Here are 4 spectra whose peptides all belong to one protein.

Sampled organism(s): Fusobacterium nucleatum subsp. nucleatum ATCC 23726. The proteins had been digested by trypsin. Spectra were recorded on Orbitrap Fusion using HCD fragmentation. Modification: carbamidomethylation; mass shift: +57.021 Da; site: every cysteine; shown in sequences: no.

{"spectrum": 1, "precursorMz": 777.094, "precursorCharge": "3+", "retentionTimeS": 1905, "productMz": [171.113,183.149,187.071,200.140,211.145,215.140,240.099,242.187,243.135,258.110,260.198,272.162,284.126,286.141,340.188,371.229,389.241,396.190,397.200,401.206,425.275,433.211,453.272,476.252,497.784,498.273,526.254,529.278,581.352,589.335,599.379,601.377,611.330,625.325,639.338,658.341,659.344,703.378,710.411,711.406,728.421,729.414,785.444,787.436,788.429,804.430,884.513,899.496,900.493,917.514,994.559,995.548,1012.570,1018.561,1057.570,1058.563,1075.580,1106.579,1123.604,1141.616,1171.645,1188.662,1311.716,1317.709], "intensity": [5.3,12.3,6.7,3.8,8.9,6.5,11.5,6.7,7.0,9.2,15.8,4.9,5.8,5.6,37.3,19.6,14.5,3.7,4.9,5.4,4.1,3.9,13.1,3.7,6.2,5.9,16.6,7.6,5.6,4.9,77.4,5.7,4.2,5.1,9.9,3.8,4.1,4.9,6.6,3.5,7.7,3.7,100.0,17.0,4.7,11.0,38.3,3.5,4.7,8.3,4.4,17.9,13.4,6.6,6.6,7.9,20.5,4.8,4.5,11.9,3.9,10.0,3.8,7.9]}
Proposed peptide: IKEFANTLTGLEQVGEPIEIK
Confidence in the match: secure
Matched peaks:
* 785.444 = y7
* 599.379 = y5
* 884.513 = y8
* 340.188 = int(EPI)
* 1075.580 = b10
* 371.229 = b3
* 995.548 = y9-NH3
* 260.198 = y2
* 389.241 = y3
* 1012.570 = y9
* 453.272 = int(PIEI)
* 183.149 = int(PI-CO)
* 1141.616 = y10
* 240.099 = int(EQ-H2O)
* 804.430 = b7
* 1188.662 = b11
* 258.110 = int(EQ)
* 211.145 = int(PI)
* 917.514 = b8
* 1058.563 = b10-NH3
* 1317.709 = b12
* 728.421 = y6
* 243.135 = int(LE)
* 242.187 = b2
* 187.071 = int(GE)
* 710.411 = y6-H2O
* 1018.561 = b9
* 1057.570 = b10-H2O
* 215.140 = int(TL)
* 497.784 = y9-H2O++
* 498.273 = y9-NH3++
* 284.126 = int(GEP)
* 286.141 = int(VGE)
* 401.206 = int(TGLE)
* 171.113 = int(GL)
* 703.378 = b6
* 272.162 = int(LTG)
* 589.335 = b5
* 900.493 = b8-NH3
* 1123.604 = y10-H2O
* 994.559 = y9-H2O
* 1171.645 = b11-NH3
* 1311.716 = y12
* 476.252 = int(KEFA)
* 899.496 = b8-H2O

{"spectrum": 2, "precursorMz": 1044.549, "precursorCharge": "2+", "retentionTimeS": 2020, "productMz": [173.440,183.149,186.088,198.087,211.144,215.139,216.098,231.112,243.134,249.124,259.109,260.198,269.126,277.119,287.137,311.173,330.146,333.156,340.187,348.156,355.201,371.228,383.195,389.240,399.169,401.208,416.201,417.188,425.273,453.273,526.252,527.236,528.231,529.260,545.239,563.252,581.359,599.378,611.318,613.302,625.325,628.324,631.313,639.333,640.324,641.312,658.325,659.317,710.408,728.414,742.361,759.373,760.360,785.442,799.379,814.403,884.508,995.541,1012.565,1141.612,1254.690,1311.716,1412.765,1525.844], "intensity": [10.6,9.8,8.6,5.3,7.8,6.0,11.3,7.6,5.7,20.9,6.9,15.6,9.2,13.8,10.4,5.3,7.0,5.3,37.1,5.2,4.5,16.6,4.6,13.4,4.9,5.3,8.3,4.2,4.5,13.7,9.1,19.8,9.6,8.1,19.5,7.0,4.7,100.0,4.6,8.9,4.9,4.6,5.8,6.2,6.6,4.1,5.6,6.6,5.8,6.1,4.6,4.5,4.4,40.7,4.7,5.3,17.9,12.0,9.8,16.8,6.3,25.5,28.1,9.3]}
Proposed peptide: EFANTLTGLEQVGEPIEIK
Confidence in the match: secure
Matched peaks:
* 599.378 = y5
* 785.442 = y7
* 340.187 = int(EPI)
* 1412.765 = y13
* 1311.716 = y12
* 249.124 = a2
* 545.239 = b5-H2O
* 884.508 = y8
* 1141.612 = y10
* 371.228 = y3-H2O
* 260.198 = y2
* 277.119 = b2
* 453.273 = int(PIEI)
* 389.240 = y3
* 995.541 = y9-NH3
* 216.098 = int(NT)
* 287.137 = int(ANT)
* 183.149 = int(PI-CO)
* 1012.565 = y9
* 1525.844 = y14
* 269.126 = int(ANT-H2O)
* 186.088 = int(AN)
* 211.144 = int(PI)
* 330.146 = b3-H2O
* 563.252 = b5
* 259.109 = b2-H2O
* 1254.690 = y11
* 728.414 = y6
* 215.139 = int(TL)
* 710.408 = y6-H2O
* 243.134 = int(LE)
* 658.325 = b6-H2O
* 333.156 = int(FAN)
* 198.087 = int(NT-H2O)
* 348.156 = b3
* 383.195 = int(VGEP)
* 759.373 = b7-H2O

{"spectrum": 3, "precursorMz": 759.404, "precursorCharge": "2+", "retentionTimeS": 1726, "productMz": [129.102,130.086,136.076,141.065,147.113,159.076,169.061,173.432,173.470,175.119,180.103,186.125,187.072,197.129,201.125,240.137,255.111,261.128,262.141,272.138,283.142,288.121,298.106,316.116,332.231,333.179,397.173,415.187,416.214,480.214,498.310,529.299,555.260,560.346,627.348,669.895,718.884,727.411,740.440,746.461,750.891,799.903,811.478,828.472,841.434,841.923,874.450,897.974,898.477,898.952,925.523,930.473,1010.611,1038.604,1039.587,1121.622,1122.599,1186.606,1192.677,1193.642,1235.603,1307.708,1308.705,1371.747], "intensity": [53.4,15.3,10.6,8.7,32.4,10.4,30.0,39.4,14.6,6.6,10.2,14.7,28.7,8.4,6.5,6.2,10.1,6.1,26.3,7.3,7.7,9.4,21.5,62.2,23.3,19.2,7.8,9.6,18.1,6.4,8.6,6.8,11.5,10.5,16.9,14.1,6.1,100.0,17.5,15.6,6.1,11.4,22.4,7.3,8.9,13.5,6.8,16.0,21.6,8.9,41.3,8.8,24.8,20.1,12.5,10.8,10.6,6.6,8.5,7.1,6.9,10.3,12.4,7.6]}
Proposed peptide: DRLIELANLM(ox)ADK
Confidence in the match: secure
Matched peaks:
* 727.411 = precursor-CH4SO++
* 129.102 = y1-H2O
* 925.523 = b8
* 147.113 = y1
* 262.141 = y2
* 1010.611 = a9
* 811.478 = b7
* 1038.604 = b9
* 333.179 = y3
* 740.440 = b6
* 627.348 = b5
* 130.086 = y1-NH3
* 1308.705 = b12-CH4SO 13C
* 1307.708 = b12-CH4SO
* 255.111 = b2-NH3
* 498.310 = b4
* 1192.677 = b11-CH4SO
* 272.138 = b2
* 874.450 = y8-NH3
* 529.299 = y5-CH4SO
* 480.214 = y4
* 750.891 = precursor-NH3++

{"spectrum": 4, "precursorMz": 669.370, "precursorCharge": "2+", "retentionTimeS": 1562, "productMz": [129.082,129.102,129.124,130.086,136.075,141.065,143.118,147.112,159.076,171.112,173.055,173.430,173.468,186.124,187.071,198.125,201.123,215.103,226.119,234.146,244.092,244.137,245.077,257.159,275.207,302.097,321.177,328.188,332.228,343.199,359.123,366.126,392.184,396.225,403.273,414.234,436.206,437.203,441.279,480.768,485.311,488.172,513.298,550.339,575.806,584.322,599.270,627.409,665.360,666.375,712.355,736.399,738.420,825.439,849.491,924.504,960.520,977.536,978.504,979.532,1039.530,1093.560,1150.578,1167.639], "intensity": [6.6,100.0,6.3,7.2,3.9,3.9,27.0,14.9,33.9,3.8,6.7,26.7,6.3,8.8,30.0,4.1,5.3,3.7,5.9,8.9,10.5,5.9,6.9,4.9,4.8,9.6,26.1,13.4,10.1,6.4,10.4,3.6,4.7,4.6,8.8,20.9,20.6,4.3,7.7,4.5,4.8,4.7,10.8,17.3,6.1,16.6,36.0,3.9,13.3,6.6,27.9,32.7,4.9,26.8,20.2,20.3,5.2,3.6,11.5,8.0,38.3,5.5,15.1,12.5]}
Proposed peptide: GIKDVIIYDSSK
Confidence in the match: secure
Matched peaks:
* 129.102 = y1-H2O
* 1039.530 = y9
* 599.270 = y5
* 712.355 = y6
* 143.118 = a2
* 825.439 = y7
* 321.177 = y3
* 414.234 = b4
* 436.206 = y4
* 924.504 = y8
* 584.322 = y10++
* 147.112 = y1
* 328.188 = int(DVI)
* 1167.639 = y10
* 513.298 = b5
* 234.146 = y2
* 130.086 = y1-NH3
* 343.199 = int(KDV)
* 575.806 = y10-NH3++
* 485.311 = a5
* 392.184 = int(IYD)
* 396.225 = b4-H2O
* 136.075 = imm(Y)
* 171.112 = b2
* 215.103 = int(DV)
Apparently also in the isolation window: DAGDELADFAGKK (2+, m/z 668.82): b2 187.071, b3 244.092, y2 275.207, y3 332.228, b4 359.123, y5 550.339, y6 665.360, y7 736.399, y10 1093.560, y11 1150.578

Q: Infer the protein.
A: Metallo-beta-lactamase domain protein (fprA, D5RFV7).

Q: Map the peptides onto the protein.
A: GIKDVIIYDSSK (281-292), IKEFANTLTGLEQVGEPIEIK (356-376), EFANTLTGLEQVGEPIEIK (358-376), DRLIELANLMADK (385-397).

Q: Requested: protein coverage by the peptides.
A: 46 of 403 residues, which is 11%.